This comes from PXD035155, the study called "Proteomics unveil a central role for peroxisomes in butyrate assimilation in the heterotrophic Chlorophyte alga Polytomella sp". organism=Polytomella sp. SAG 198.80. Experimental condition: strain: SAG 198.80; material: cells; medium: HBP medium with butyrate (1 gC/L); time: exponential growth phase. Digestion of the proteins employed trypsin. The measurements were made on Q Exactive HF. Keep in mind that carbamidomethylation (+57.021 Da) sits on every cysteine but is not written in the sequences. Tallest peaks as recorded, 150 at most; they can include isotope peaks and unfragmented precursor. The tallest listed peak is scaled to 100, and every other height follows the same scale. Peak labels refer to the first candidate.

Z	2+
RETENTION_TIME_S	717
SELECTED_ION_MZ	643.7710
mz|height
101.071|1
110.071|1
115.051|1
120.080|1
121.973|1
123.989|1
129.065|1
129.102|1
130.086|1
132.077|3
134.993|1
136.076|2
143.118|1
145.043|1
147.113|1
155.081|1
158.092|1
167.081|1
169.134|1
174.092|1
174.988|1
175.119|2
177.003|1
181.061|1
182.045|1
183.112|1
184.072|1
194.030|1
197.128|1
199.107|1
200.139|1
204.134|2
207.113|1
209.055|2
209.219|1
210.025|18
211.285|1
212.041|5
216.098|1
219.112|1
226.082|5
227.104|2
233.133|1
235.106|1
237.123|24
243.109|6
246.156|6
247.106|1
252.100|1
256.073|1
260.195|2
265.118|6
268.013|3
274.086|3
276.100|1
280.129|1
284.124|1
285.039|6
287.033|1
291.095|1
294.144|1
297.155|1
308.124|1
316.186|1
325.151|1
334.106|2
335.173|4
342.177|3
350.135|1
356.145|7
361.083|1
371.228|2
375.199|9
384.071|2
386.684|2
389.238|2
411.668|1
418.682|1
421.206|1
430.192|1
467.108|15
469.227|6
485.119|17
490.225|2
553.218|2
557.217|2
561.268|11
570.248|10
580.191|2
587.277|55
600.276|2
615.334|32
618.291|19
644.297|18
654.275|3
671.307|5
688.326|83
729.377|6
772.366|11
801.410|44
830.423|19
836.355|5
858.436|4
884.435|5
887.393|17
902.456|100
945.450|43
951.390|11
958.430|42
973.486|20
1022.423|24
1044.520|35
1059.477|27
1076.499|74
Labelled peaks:
- y1 +K, 147.113
- y2 +G, 204.134
- y3 +M, 335.173
- y5 +PE, 561.268
- y6 +G, 618.291
- y8 +M[Oxidation]A, 836.355
- y8(2+), 418.682
- y9 +D, 951.390
- y10 +A, 1022.423
- b2 +TY, 265.118
- y1-H2O, 129.102
- y1-NH3, 130.086
- y6-H2O, 600.276
- y8-CH4SO, 772.366
- y8-CH4SO(2+), 386.684
- y9-CH4SO, 887.393
- y10-CH4SO, 958.430
- b2-H2O, 247.106
- a2, 237.123
- Y immonium, 136.076
Proposed sequence: TYADM[Oxidation]AGPEMGK (0.90)
Modified residues: oxidation on M5; Chemical formula: C53H83N13O20S2; Calculated monoisotopic mass: 1285.5319 Da; Precursor mass error: -3.4 ppm; Matched intensity: 20%; Measured neutral mass: 1285.527 Da; Order not fixed by the main ion series: T1-Y2, M5-A6, P8-E9